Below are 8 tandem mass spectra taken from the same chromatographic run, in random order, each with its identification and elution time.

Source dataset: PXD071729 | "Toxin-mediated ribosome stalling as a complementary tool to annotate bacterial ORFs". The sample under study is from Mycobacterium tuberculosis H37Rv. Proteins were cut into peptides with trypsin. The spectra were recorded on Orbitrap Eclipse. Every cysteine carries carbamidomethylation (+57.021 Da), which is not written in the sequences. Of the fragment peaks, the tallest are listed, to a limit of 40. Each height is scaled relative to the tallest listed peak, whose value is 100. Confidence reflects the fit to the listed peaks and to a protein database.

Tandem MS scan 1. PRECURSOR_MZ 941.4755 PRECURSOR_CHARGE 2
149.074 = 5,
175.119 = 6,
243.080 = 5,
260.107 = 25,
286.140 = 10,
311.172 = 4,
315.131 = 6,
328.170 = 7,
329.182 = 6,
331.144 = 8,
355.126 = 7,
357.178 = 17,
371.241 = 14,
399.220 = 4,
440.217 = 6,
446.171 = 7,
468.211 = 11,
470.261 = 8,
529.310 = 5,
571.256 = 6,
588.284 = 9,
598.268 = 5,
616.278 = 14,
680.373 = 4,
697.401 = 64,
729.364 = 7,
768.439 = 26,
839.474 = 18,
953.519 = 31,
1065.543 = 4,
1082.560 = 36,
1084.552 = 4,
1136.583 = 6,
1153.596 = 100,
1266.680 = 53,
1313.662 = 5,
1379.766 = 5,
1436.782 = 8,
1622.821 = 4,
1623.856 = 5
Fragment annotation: 175.119 -> y1; 371.241 -> y3; 529.310 -> y5; 697.401 -> y7; 768.439 -> y8; 839.474 -> y9; 953.519 -> y10; 1082.560 -> y11; 1153.596 -> y12; 1266.680 -> y13; 1379.766 -> y14; 1436.782 -> y15; 260.107 -> b2; 331.144 -> b3; 446.171 -> b4; 616.278 -> b6; 729.364 -> b7; 680.373 -> y7-17; 1065.543 -> y11-17; 243.080 -> b2-17; 598.268 -> b6-18; 588.284 -> a6; 311.172 -> internal AAPA; 315.131 -> internal QAD
ID: MQADGLIAENAAPAGTPVR, 0.99
Likely interfering peptide: DAVAIVYTNTTTTSPVTK (2+), giving 286.140 -> b3; 357.178 -> b4; 470.261 -> b5; 1313.662 -> y12
Recorded at 72.1 min

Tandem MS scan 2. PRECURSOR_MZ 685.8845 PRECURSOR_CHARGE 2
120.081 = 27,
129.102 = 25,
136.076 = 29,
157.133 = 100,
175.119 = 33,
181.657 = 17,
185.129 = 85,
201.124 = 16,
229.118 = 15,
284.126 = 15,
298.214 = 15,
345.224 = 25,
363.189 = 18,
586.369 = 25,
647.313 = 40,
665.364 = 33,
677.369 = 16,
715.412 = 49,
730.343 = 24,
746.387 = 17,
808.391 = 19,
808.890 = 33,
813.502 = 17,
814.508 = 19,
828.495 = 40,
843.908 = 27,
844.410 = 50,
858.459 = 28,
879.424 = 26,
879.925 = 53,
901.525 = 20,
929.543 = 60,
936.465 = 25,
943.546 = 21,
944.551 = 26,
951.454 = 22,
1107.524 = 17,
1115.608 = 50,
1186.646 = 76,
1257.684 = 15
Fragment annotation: 175.119 -> y1; 345.224 -> y3; 586.369 -> y5; 715.412 -> y6; 828.495 -> y7; 929.543 -> y8; 1115.608 -> y10; 1186.646 -> y11; 1257.684 -> y12; 185.129 -> b2; 157.133 -> a2; 677.369 -> parent-17^2
ID: IAAGETLEQLGLR, 0.99
Recorded at 90.2 min

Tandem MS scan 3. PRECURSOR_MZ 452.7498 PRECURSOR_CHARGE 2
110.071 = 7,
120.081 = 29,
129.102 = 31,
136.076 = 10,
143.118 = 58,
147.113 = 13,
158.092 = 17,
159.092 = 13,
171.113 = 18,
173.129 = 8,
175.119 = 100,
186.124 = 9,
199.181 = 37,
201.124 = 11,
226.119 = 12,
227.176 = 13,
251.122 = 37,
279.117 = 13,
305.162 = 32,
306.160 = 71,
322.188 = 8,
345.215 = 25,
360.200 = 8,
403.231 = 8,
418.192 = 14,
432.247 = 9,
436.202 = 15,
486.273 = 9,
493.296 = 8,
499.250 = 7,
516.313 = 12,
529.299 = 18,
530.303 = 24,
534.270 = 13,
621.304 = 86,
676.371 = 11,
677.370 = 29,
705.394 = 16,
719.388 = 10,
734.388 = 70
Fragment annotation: 175.119 -> y1; 306.160 -> y2; 534.270 -> y4; 621.304 -> y5; 734.388 -> y6; 171.113 -> b2; 158.092 -> y1-17; 143.118 -> a2; 173.129 -> internal IS-28; 201.124 -> internal IS
ID: AVISLDMR, 0.99
Likely interfering peptide: LLFPSPTK (2+), giving 147.113 -> y1; 227.176 -> b2; 345.215 -> y3; 432.247 -> y4; 529.299 -> y5; 676.371 -> y6
Recorded at 72.1 min

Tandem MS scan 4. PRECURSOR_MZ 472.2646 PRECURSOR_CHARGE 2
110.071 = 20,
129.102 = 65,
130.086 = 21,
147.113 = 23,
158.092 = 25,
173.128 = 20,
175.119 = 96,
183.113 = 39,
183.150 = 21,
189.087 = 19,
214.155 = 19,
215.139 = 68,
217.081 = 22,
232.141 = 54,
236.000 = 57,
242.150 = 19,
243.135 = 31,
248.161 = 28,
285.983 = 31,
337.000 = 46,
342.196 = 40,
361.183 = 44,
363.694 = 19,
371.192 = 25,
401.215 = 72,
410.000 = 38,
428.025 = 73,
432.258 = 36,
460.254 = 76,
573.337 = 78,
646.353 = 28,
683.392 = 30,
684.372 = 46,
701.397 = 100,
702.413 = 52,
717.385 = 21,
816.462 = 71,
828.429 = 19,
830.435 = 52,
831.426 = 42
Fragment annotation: 175.119 -> y1; 232.141 -> y2; 361.183 -> y3; 460.254 -> y4; 573.337 -> y5; 701.397 -> y6; 830.435 -> y7; 243.135 -> b2; 371.192 -> b3; 158.092 -> y1-17; 683.392 -> y6-18; 684.372 -> y6-17; 342.196 -> y6-18^2; 215.139 -> a2; 214.155 -> internal QI-28; 242.150 -> internal QI
ID: IEQIVEGR, 0.99
Recorded at 41.0 min

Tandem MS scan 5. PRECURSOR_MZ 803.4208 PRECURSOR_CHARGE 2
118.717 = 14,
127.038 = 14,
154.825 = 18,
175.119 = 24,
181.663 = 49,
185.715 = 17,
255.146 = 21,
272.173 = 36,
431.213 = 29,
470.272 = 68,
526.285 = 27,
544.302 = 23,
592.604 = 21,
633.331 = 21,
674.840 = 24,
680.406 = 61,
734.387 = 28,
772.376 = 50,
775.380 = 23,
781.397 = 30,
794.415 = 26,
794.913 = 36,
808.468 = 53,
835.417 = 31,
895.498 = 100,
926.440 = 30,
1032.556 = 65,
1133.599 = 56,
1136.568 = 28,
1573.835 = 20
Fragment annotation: 175.119 -> y1; 272.173 -> y2; 470.272 -> y4; 680.406 -> y6; 808.468 -> y8; 895.498 -> y9; 1032.556 -> y10; 1133.599 -> y11; 674.840 -> y13^2; 926.440 -> b10; 1136.568 -> b12; 255.146 -> y2-17; 794.415 -> parent-18^2; 794.913 -> parent-17^2
ID: SGLSQTHSGAPIPTPR, 0.99
Recorded at 50.9 min

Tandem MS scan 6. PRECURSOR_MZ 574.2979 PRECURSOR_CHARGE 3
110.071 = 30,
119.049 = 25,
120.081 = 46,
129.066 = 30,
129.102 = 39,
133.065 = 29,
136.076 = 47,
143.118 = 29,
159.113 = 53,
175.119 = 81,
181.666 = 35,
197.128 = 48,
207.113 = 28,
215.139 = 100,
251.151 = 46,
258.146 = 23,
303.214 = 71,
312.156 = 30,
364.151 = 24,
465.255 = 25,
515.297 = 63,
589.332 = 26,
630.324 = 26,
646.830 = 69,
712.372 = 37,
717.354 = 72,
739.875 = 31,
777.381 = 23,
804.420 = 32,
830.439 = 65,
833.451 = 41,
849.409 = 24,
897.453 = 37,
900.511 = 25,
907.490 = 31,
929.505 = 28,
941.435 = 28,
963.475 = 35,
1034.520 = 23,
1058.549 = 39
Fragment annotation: 175.119 -> y1; 303.214 -> y2; 515.297 -> y4; 258.146 -> y4^2; 630.324 -> y5; 717.354 -> y6; 830.439 -> y7; 929.505 -> y8; 465.255 -> y8^2; 1058.549 -> y9; 646.830 -> y11^2; 739.875 -> y13^2; 312.156 -> b3-18; 215.139 -> a2; 364.151 -> internal AYE; 136.076 -> immonium Y
ID: EISVAYEVLSDPDKR, 0.99
Recorded at 85.6 min

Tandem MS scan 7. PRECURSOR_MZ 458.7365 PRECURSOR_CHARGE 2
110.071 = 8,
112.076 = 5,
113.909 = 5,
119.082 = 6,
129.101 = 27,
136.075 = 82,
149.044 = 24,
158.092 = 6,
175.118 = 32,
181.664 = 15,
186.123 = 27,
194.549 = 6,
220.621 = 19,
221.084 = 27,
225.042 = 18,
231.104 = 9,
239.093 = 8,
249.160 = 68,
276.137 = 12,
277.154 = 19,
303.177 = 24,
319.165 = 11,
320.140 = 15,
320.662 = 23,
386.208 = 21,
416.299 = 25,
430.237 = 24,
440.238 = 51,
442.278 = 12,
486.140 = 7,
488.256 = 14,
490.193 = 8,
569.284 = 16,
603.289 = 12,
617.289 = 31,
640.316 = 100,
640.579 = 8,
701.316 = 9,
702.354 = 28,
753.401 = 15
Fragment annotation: 175.118 -> y1; 303.177 -> y3; 440.238 -> y4; 220.621 -> y4^2; 569.284 -> y5; 640.316 -> y6; 320.662 -> y6^2; 753.401 -> y7; 277.154 -> b2; 158.092 -> y1-17; 276.137 -> y5-18^2; 249.160 -> a2; 110.071 -> immonium H; 136.075 -> immonium Y
ID: YLAEHGAR, 0.99
Recorded at 21.2 min

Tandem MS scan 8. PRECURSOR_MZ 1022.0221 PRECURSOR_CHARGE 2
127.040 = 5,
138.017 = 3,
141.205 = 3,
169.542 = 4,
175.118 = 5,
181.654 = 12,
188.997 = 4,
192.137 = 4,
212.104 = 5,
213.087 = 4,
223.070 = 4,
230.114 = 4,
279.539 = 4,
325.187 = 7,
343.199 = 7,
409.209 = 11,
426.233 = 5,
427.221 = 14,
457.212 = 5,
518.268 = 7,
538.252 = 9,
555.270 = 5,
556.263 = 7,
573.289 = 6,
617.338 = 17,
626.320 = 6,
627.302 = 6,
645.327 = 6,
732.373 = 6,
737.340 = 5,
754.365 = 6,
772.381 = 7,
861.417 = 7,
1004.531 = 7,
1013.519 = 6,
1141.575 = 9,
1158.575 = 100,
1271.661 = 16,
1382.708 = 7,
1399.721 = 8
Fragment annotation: 175.118 -> y1; 518.268 -> y4; 617.338 -> y5; 732.373 -> y6; 861.417 -> y7; 1158.575 -> y10; 1271.661 -> y11; 1399.721 -> y12; 230.114 -> b2; 343.199 -> b3; 573.289 -> b5; 772.381 -> b7; 212.104 -> b2-18; 213.087 -> b2-17; 325.187 -> b3-18; 426.233 -> b4-18; 427.221 -> b4-17; 556.263 -> b5-17; 626.320 -> b6-18; 627.302 -> b6-17; 1013.519 -> parent-17^2
ID: QTLTEAQLPTVEDVNTQR, 0.99
Recorded at 78.1 min